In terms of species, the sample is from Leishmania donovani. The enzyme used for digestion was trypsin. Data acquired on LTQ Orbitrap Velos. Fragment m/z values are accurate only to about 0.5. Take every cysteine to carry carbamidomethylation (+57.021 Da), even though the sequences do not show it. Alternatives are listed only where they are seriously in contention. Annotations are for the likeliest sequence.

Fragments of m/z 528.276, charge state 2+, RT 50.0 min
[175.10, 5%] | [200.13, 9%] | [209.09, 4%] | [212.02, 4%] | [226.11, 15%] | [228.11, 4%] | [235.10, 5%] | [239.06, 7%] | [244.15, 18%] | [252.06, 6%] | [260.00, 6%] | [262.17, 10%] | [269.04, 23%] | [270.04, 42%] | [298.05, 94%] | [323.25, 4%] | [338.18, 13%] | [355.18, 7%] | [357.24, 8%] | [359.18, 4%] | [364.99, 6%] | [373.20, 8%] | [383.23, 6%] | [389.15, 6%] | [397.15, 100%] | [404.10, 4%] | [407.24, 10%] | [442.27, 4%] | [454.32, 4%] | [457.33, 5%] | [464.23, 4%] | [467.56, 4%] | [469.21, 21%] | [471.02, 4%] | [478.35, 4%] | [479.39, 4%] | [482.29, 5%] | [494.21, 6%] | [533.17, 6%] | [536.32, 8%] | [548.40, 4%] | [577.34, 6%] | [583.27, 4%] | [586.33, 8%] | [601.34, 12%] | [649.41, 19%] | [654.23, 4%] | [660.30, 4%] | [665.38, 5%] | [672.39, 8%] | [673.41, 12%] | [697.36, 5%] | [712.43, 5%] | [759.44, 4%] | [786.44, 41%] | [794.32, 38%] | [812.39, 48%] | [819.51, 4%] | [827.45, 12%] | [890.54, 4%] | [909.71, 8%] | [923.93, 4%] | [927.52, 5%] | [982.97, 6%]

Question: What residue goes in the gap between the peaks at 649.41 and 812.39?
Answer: The distance between the peaks is 162.98, which fits the residue mass of tyrosine (Y), 163.06.

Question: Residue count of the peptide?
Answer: 8 residues in total.

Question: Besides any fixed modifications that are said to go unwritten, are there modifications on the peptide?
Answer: No modifications to list.

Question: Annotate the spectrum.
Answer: 226.11 is b2-18, 244.15 is b2 or y2, 269.04 is y4^2, 355.18 is y3-18, 373.20 is y3, 389.15 is b3-18, 407.24 is b3, 536.32 is y4, 649.41 is y5, 665.38 is b5-18, 794.32 is b6-18, 812.39 is y6

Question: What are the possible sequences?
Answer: DKYIYEPK (near certain, 99%)

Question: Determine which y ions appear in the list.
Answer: y3, y4, y5 and y6.

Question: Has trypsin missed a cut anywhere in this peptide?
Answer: The peptide has 1, after K2.

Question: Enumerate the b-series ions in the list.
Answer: b3.